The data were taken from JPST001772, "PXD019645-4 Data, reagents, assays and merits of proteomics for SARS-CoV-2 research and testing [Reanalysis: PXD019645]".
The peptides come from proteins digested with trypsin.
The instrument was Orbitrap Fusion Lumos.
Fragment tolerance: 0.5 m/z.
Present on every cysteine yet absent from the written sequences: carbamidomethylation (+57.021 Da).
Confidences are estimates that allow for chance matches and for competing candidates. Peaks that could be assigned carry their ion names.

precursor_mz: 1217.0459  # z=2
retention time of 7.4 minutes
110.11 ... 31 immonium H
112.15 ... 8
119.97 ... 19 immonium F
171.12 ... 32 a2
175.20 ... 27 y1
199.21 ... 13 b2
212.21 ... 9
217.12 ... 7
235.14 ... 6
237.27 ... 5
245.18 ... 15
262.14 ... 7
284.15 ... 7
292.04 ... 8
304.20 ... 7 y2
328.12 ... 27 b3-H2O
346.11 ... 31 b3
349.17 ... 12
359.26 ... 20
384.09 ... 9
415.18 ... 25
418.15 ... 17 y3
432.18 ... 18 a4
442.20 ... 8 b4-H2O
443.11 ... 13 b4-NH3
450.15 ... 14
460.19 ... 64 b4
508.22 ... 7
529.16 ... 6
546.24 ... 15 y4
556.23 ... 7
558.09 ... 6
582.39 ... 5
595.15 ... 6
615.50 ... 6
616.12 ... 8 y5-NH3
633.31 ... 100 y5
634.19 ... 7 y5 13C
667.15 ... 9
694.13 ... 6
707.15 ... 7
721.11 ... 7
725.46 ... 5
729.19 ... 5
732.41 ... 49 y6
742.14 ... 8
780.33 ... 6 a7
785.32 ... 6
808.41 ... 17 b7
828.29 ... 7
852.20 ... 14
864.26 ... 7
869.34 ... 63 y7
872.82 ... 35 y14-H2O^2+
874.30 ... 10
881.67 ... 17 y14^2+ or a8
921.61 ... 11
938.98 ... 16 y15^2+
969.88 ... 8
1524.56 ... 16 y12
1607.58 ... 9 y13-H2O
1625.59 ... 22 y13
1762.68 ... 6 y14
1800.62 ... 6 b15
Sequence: TPFNPNHTYESEFHVSQNER [99%]
Modifications: none
Calculated mass: 2432.0782 Da
Error: -0.4 ppm
Bonds covered: 14 of 19
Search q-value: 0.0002
Precursor neutral mass: 2432.077 Da
Order taken from the database: T1-P2, Y9-F13